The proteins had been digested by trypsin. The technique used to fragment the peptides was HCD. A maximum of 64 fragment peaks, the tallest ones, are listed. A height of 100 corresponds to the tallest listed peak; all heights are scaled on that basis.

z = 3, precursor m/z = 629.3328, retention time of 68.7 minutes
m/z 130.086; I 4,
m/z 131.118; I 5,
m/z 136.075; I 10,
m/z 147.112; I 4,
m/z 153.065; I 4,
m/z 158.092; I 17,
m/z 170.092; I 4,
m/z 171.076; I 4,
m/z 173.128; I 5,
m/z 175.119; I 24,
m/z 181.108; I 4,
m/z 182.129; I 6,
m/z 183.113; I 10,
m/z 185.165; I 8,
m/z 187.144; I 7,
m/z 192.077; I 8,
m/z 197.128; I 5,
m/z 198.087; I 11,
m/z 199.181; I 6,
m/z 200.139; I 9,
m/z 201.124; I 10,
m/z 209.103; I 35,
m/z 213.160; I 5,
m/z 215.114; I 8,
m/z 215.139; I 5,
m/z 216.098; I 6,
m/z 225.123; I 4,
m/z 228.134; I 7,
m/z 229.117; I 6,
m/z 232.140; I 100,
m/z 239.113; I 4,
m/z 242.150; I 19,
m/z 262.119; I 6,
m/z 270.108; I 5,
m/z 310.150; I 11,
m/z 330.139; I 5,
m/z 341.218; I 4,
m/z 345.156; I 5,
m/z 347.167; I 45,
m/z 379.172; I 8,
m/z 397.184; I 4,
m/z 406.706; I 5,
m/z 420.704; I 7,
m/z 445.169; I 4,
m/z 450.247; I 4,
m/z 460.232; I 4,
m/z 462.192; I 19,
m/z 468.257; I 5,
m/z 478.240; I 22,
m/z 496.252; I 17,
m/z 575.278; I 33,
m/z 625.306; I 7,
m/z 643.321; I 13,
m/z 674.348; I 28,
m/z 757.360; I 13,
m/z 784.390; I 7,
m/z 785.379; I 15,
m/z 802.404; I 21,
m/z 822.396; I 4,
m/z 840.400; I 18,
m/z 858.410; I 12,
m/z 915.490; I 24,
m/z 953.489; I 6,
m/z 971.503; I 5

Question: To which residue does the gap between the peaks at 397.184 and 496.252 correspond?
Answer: With a residue mass of 99.068, valine (V) matches the gap of 99.068.

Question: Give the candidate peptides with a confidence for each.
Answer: AHTSVFNTLLQVLDDGR (high)

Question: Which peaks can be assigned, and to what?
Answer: 158.092 (y1-NH3) | 175.119 (y1) | 181.108 (a2) | 185.165 (VL-CO internal) | 187.144 (TL-CO internal) | 197.128 (TL-H2O internal) | 198.087 (NT-H2O internal) | 200.139 (QV-CO internal) | 201.124 (LD-CO internal) | 209.103 (b2) | 213.160 (VL internal) | 215.114 (y2-NH3) | 215.139 (TL internal) | 216.098 (NT internal) | 228.134 (QV internal) | 229.117 (LD internal) | 232.140 (y2) | 239.113 (HT internal) | 242.150 (LQ internal) | 262.119 (FN internal) | 310.150 (b3) | 330.139 (y3-NH3) | 341.218 (LQV internal) | 347.167 (y3) | 379.172 (b4-H2O) | 397.184 (b4) | 420.704 (b8-H2O^2) | 445.169 (y4-NH3) | 462.192 (y4) | 468.257 (a5) | 478.240 (b5-H2O) | 496.252 (b5) | 575.278 (y5) | 625.306 (b6-H2O) | 643.321 (b6) | 674.348 (y6) | 757.360 (b7) | 784.390 (y7-H2O) | 785.379 (y7-NH3) | 802.404 (y7) | 840.400 (b8-H2O) | 858.410 (b8) | 915.490 (y8) | 953.489 (b9-H2O) | 971.503 (b9)

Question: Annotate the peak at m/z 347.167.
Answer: m/z 347.167 is y3: the last 3 residues (DGR), charge 1+.